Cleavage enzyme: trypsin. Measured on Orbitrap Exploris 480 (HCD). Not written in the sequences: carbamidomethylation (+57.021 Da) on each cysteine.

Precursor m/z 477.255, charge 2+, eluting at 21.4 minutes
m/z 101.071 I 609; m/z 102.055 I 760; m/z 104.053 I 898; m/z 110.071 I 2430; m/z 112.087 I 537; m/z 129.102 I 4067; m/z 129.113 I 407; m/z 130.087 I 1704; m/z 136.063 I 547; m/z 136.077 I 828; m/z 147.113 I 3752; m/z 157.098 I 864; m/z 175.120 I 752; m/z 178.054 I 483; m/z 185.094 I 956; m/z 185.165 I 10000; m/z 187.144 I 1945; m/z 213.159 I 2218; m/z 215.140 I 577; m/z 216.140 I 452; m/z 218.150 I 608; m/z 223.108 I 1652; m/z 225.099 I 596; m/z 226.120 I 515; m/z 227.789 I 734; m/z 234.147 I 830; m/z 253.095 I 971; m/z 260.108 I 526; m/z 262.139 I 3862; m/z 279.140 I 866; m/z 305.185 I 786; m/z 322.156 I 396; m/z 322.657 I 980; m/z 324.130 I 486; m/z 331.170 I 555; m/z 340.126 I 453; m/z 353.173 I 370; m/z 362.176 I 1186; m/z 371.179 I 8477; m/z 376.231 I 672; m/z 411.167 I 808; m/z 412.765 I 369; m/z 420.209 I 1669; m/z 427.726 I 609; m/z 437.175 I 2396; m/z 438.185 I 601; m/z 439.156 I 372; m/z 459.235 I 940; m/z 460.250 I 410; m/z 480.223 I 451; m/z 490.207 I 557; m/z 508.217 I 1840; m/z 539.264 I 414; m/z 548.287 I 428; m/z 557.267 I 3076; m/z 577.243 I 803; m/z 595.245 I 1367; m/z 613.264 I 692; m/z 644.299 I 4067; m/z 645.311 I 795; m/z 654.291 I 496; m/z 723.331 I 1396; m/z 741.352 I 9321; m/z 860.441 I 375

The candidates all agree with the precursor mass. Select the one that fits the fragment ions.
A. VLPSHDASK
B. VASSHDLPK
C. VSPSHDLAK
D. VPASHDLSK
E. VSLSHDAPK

Answer: A, VLPSHDASK.

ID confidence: 99%
Annotated peaks: 110.071 [immonium H], 129.102 [y1-H2O], 130.087 [y1-NH3], 147.113 [y1], 157.098 [internal PS-CO], 185.094 [internal PS], 185.165 [a2], 213.159 [b2], 225.099 [internal SH], 234.147 [y2], 253.095 [internal HD], 279.140 [y5++], 305.185 [y3], 322.657 [y6++], 324.130 [internal HDA], 340.126 [internal SHD], 362.176 [y7-H2O++], 371.179 [y7++], 420.209 [y4], 427.726 [y8++], 437.175 [internal PSHD], 508.217 [internal PSHDA], 539.264 [y5-H2O], 557.267 [y5], 595.245 [internal PSHDAS], 644.299 [y6], 723.331 [y7-H2O], 741.352 [y7]